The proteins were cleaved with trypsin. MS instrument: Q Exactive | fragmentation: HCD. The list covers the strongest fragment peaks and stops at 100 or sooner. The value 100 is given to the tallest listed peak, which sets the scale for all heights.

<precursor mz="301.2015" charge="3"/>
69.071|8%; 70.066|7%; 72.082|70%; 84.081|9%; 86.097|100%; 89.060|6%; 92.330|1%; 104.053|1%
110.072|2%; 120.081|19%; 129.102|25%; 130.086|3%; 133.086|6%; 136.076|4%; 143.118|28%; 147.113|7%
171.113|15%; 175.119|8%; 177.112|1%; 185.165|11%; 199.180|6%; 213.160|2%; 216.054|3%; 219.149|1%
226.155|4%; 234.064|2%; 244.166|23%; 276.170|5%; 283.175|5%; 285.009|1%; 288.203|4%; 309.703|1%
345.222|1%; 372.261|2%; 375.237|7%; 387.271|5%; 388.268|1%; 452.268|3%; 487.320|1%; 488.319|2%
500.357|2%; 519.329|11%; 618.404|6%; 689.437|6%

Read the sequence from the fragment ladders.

In neutral form, the 3+ precursor at m/z 301.2015 has a mass of 900.583 Da.

Start at 19.018 (water plus a proton) and follow the y series from the C-terminus:
y1 147.113: +128.095 = K
y2 244.166: +97.053 = P
y3 372.261: +128.095 = K
y4 519.329: +147.068 = F
y5 618.404: +99.075 = V
y6 689.437: +71.033 = A
From the last y ion to the intact peptide (MH+): 212.15 = maybe L/I + V; order not shown

Putting the steps together: <gap 212.15>AVFKPK. This is not a full sequence.

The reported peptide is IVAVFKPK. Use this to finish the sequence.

- IV: calculated 212.152, observed 212.15
Its calculated mass is 900.580 Da, and the precursor gives 900.583.

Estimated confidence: secure, 99%
Fragment assignments: 70.066 -> immonium P, 72.082 -> immonium V, 84.081 -> immonium K-17, 86.097 -> immonium L/I, 120.081 -> immonium F, 129.102 -> y1-18, 130.086 -> y1-17, 143.118 -> internal-VA-28, 147.113 -> y1, 171.113 -> internal-VA, 185.165 -> a2, 213.160 -> b2, 226.155 -> y2-18, 244.166 -> y2, 276.170 -> internal-FK, 309.703 -> y5(2+), 345.222 -> y6(2+), 372.261 -> y3, 375.237 -> internal-VFK, 519.329 -> y4, 618.404 -> y5, 689.437 -> y6